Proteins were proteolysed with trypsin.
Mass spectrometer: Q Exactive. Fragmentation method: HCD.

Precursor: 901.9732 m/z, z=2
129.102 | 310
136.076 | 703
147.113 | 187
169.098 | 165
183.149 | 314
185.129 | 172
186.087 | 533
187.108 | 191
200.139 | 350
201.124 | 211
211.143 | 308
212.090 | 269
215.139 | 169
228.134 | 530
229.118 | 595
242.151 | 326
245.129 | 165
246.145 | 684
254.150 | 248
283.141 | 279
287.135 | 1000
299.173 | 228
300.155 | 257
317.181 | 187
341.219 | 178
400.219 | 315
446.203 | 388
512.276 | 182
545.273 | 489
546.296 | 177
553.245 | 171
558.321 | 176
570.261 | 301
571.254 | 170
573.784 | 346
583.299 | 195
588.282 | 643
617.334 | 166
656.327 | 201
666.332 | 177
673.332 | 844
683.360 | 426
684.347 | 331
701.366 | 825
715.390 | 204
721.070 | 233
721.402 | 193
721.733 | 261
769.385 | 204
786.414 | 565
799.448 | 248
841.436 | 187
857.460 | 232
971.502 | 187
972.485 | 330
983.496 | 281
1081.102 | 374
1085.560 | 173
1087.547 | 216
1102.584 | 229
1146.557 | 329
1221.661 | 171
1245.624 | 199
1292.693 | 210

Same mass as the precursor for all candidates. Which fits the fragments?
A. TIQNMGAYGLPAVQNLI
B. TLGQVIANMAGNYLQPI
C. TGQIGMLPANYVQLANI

Option: C; peptide: TGQIGMLPANYVQLANI. Totals of matched b and y ions: 3 for A, 2 for B and 11 for C.

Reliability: 0.99
Fragment annotation:
246.145	y2 +NI
317.181	y3 +A
558.321	y5 +QL
1102.584	y10
287.135	b3 +TGQ
400.219	b4 +I
588.282	b6 +GM
701.366	b7 +L
983.496	b10 +PAN
1146.557	b11 +Y
1245.624	b12 +V
228.134	y2-H2O
229.118	y2-NH3
299.173	y3-H2O
300.155	y3-NH3
1085.560	y10-NH3
570.261	b6-H2O
571.254	b6-NH3
683.360	b7-H2O
684.347	b7-NH3
283.141	int. PAN
341.219	int. VQL
446.203	int. PANY
545.273	int. PANYV
673.332	int. PANYVQ
136.076	immonium Y